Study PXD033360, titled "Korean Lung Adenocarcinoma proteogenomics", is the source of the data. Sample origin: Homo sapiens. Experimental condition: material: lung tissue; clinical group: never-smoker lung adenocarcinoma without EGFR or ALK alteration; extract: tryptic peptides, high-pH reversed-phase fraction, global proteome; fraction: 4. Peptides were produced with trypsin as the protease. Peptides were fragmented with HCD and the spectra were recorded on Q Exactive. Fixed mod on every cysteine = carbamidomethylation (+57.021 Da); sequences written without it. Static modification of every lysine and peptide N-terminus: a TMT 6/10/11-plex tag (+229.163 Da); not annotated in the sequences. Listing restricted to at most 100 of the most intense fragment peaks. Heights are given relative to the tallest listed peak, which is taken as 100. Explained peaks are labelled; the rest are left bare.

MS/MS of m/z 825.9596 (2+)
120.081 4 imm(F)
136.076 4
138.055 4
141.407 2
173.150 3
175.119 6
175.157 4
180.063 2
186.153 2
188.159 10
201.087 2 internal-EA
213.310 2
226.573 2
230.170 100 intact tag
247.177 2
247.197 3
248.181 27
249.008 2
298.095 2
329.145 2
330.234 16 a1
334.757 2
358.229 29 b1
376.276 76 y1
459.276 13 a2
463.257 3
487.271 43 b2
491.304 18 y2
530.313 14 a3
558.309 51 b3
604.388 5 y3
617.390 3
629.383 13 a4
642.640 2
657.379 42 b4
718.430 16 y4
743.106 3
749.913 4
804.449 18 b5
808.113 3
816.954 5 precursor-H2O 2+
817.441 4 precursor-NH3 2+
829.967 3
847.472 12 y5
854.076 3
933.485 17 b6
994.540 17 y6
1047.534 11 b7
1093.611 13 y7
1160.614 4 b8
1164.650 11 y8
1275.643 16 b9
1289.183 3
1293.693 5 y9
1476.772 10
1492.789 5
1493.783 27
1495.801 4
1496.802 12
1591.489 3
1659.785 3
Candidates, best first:
#1 QEAVFENLDK, 99%
Formula: C68[13C]8H121N15[15N]2O23
Calculated mass: 1649.9030 Da
Explained intensity: 77%
Cleavages seen: 9 of 9
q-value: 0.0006
Neutral mass: 1649.905 Da
Order not fixed by the main ion series: none